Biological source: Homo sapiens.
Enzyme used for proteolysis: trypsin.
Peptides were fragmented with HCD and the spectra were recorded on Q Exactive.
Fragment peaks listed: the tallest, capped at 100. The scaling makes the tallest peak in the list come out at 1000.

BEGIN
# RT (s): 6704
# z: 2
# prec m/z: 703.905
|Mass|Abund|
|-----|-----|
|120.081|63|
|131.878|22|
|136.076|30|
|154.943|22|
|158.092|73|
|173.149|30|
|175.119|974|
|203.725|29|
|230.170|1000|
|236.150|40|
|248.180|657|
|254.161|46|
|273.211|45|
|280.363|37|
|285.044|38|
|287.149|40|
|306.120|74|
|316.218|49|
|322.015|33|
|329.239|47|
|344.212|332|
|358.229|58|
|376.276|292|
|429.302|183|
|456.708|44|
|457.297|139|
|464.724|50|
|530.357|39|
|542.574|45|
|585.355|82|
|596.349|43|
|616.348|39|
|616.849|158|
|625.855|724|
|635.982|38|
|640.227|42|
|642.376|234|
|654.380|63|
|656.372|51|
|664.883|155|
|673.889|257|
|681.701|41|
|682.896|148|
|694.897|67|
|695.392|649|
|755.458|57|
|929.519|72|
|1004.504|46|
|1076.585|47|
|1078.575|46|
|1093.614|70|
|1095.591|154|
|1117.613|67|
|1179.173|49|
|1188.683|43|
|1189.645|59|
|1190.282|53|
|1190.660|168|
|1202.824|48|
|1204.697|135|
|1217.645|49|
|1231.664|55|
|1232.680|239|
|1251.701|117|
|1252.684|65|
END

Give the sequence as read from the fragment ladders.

From precursor m/z 703.905 and charge 2+, the neutral mass comes to 1405.795 Da.

b ladder, starting at 1.007 for a proton, read from the N-terminus:
b1 344.212: +343.205 = N with the terminal +229.16
b2 457.297: +113.085 = L/I
b3 585.355: +128.058 = Q
b4 642.376: +57.021 = G
b5 755.458: +113.082 = L/I
b7 929.519: +174.061 = perhaps S + S
b8 1076.585: +147.066 = F
b9 1232.680: +156.095 = R
Mass difference, last b ion to MH+ minus H2O: 156.11 = R

So far the sequence reads (tmt)-NLQGL[174.061]FRR, with masses in place of the unread parts. Mass does not tell L from I, so L stands for either.

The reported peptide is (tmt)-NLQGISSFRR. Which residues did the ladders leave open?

174.061: SS, 174.064 by calculation
Its calculated mass is 1405.799 Da, and the precursor gives 1405.795.

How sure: 0.99
Peaks accounted for: Imm-F (120.081) | y1-NH3 (158.092) | y1 (175.119) | cleaved tag (230.170) | a1 (316.218) | b1 (344.212) | a2 (429.302) | b2 (457.297) | b3 (585.355) | b9++ (616.849) | b4 (642.376) | prec-H2O++ (694.897) | prec-NH3++ (695.392) | b5 (755.458) | b7 (929.519) | b8 (1076.585) | a9 (1204.697) | b9 (1232.680)